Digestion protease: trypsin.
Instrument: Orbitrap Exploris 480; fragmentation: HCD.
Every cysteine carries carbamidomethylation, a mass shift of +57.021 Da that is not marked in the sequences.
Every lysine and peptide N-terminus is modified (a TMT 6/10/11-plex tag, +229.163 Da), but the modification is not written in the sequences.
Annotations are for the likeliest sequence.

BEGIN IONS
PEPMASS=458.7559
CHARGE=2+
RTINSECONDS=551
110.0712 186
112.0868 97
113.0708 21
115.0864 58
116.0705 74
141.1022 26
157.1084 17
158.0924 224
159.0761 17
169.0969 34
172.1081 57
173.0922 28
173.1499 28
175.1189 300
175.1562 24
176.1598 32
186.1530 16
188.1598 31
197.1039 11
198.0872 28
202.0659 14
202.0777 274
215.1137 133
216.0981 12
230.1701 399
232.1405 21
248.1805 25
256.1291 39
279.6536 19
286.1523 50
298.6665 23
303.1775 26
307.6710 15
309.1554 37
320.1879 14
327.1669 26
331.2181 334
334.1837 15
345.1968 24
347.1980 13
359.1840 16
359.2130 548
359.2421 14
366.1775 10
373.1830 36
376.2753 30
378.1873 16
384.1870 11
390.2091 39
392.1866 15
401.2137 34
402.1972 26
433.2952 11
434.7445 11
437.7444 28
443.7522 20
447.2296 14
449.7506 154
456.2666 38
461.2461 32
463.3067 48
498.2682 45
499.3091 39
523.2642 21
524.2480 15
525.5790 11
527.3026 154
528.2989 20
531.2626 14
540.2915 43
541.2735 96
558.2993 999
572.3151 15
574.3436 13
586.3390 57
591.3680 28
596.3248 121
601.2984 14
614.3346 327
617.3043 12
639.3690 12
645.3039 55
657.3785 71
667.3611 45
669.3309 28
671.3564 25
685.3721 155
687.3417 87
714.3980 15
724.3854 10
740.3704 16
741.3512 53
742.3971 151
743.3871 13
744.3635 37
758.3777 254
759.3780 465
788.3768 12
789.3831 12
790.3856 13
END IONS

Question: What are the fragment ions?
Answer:
- 175.1189: y_1
- 232.1405: y_2
- 303.1775: y_3
- 390.2091: y_4
- 461.2461: y_5
- 558.2993: y_6
- 279.6536: y_6++
- 359.2130: b_1
- 456.2666: b_2
- 527.3026: b_3
- 614.3346: b_4
- 685.3721: b_5
- 742.3971: b_6
- 157.1084: y_1-H2O
- 158.0924: y_1-NH3
- 215.1137: y_2-NH3
- 286.1523: y_3-NH3
- 373.1830: y_4-NH3
- 540.2915: y_6-H2O
- 541.2735: y_6-NH3
- 596.3248: b_4-H2O
- 667.3611: b_5-H2O
- 724.3854: b_6-H2O
- 331.2181: a_1
- 499.3091: a_3
- 586.3390: a_4
- 657.3785: a_5
- 714.3980: a_6
- 449.7506: precursor-H2O++
- 141.1022: internal PA-CO
- 159.0761: internal AS
- 169.0969: internal PA
- 198.0872: internal SAG-H2O
- 216.0981: internal SAG
- 256.1291: internal PAS
- 327.1669: internal PASA
- 384.1870: internal PASAG
- 112.0868: immonium R-NH3
- 230.1701: whole tag

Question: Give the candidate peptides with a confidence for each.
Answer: EPASAGR, probability 99%

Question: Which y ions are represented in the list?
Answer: y1, y2, y3, y4, y5 and y6.

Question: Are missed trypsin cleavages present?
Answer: No, none.